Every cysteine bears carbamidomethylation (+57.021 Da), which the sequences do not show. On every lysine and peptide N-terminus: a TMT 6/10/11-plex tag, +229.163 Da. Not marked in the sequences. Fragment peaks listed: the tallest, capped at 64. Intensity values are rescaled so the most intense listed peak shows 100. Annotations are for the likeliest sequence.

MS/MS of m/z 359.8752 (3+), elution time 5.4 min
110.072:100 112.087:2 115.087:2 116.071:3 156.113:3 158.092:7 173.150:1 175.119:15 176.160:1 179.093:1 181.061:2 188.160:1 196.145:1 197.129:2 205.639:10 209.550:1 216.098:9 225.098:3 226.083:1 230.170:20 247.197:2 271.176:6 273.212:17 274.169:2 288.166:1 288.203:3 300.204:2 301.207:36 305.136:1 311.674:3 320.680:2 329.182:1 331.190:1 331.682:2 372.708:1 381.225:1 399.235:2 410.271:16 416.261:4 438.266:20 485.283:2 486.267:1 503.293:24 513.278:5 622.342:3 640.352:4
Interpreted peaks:
- 175.119: y1
- 288.203: y2
- 416.261: y3
- 503.293: y4
- 640.352: y5
- 320.680: y5++
- 301.207: b1
- 438.266: b2
- 288.166: b3++
- 331.682: b4++
- 158.092: y1-NH3
- 271.176: y2-NH3
- 399.235: y3-NH3
- 485.283: y4-H2O
- 486.267: y4-NH3
- 622.342: y5-H2O
- 311.674: y5-H2O++
- 273.212: a1
- 410.271: a2
- 216.098: SQ internal
- 225.098: HS internal
- 329.182: SQL internal
- 110.072: H immonium
- 112.087: R-NH3 immonium
- 230.170: whole tag
Match: AHHSQLR, probability 99%
Elemental formula: C43[13C]4H77N16[15N]O12 | Precursor error: -0.4 ppm | Explained intensity: 87% | Backbone bonds with an ion: 6 of 6 | From protein: Brefeldin A-inhibited guanine nucleotide-exchange protein 1 (ARFGEF1, Q9Y6D6) | Taxon: Homo sapiens | Neutral mass: 1076.604 Da

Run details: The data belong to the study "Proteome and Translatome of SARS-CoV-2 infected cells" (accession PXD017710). Sample organism: Homo sapiens. Experimental condition: run type: fraction series; material: cells; fraction: 7. Protease for the digest: trypsin. Which instrument and fragmentation? Q Exactive HF and HCD.